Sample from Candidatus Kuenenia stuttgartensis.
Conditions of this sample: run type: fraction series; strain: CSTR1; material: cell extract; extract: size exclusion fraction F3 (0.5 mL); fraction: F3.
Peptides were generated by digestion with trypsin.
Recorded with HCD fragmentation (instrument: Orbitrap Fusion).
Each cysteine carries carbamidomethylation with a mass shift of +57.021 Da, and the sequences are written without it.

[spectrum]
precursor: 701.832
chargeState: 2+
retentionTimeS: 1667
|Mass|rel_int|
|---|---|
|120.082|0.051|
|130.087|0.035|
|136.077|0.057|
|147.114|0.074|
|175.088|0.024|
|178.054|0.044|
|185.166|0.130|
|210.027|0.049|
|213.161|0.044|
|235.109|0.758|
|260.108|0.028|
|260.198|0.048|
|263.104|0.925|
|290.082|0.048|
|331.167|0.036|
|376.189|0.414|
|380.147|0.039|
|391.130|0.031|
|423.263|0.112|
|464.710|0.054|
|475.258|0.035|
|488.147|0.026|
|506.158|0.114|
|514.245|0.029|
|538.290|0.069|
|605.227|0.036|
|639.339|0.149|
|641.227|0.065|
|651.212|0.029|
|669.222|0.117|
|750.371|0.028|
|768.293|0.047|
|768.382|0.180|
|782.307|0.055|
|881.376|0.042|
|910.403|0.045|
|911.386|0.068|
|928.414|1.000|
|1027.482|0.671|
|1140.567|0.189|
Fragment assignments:
| m/z | ion |
|---|---|
| 120.082 | imm(F) |
| 130.087 | y1-NH3 |
| 136.077 | imm(Y) |
| 147.114 | y1 |
| 185.166 | internal LV-CO |
| 213.161 | internal LV |
| 235.109 | a2 |
| 260.108 | internal VC |
| 260.198 | y2 |
| 263.104 | b2 |
| 290.082 | internal CE |
| 376.189 | b3 |
| 380.147 | internal TDY |
| 391.130 | internal CET |
| 423.263 | y3 |
| 464.710 | y7++ |
| 475.258 | b4 |
| 506.158 | internal CETD |
| 514.245 | y8++ |
| 538.290 | y4 |
| 639.339 | y5 |
| 750.371 | y6-H2O |
| 768.382 | y6 |
| 910.403 | y7-H2O |
| 911.386 | y7-NH3 |
| 928.414 | y7 |
| 1027.482 | y8 |
| 1140.567 | y9 |
Proposed peptide: DFLVCETDYIK
Estimated confidence: 99%
Alternatives: none found
Modifications: only the fixed ones
Formula: C63H95N13O21S
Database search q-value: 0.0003
Protein's organism: Kuenenia stuttgartiensis
Precursor neutral mass: 1401.649 Da
Order taken from the database: D1-F2